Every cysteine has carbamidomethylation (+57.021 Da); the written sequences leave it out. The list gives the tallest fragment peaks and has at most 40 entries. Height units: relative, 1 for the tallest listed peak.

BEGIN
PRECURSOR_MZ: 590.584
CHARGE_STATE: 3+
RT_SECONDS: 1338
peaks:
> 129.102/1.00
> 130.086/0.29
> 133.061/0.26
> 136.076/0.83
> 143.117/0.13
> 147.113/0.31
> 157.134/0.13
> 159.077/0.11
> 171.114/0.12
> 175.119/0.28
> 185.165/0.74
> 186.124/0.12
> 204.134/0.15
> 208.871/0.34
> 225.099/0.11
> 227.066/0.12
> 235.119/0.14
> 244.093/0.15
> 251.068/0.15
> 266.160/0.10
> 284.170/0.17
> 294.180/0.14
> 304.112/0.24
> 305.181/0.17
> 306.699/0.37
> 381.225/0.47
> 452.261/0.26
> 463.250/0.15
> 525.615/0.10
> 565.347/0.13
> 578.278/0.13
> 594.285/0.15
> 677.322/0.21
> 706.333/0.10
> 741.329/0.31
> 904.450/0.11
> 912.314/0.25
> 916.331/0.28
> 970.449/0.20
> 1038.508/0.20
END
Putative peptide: FGNHGCEGGLM[Oxidation]DNAFK [90%]
Share of listed intensity explained: 25%; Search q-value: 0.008; Source protein: Cathepsin L (PMEA_00015486, A0AAU9X2X2); Protein positions: 547-562; Measured neutral mass: 1768.730 Da; Stretches of unproven order: F1-G9, L10-M11, D12-A14
Peak assignments: 129.102 is y1-18 | 130.086 is y1-17 | 147.113 is y1 | 294.180 is y2 | 594.285 is y5 | 677.322 is y6-64 | 904.450 is y9-64 | 916.331 is b9

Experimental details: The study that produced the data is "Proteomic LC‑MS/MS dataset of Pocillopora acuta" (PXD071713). The sample comes from Pocillopora acuta. The enzyme used for digestion was trypsin. The spectra come from Q Exactive HF, and fragmentation was by HCD.